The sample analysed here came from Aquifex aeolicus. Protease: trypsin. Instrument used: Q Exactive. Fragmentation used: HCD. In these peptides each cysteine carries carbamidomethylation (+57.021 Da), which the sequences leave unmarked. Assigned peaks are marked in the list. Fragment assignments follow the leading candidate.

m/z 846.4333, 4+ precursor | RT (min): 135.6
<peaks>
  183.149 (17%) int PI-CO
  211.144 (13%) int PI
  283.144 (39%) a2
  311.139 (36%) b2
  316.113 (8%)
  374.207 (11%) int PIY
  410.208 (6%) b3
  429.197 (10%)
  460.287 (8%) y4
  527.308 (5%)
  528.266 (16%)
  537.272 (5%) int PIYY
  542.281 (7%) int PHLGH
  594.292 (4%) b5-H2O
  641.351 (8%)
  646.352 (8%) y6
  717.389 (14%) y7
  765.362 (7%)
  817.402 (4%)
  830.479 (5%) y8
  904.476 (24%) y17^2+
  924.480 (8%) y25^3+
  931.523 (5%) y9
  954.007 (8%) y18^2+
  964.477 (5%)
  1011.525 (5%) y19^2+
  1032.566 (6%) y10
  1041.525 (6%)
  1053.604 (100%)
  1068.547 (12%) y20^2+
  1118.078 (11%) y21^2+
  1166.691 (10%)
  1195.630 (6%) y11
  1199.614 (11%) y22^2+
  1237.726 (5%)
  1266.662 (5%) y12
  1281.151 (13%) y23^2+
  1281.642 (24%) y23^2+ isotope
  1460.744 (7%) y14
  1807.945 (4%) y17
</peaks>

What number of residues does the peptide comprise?
Number of residues: 30.

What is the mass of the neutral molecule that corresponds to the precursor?
3381.704 Da, from (m/z − 1.00728) × 4.

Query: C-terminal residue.
Arginine (R)

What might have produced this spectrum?
FYVTTPIYYVNDVPHLGHAYTTIAADTIAR
Reliability: near certain, 99%
Alternatives: none in contention

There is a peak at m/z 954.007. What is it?
The peak at m/z 954.007 belongs to y18^2+, i.e. the last 18 residues (VPHLGHAYTTIAADTIAR), charge 2+.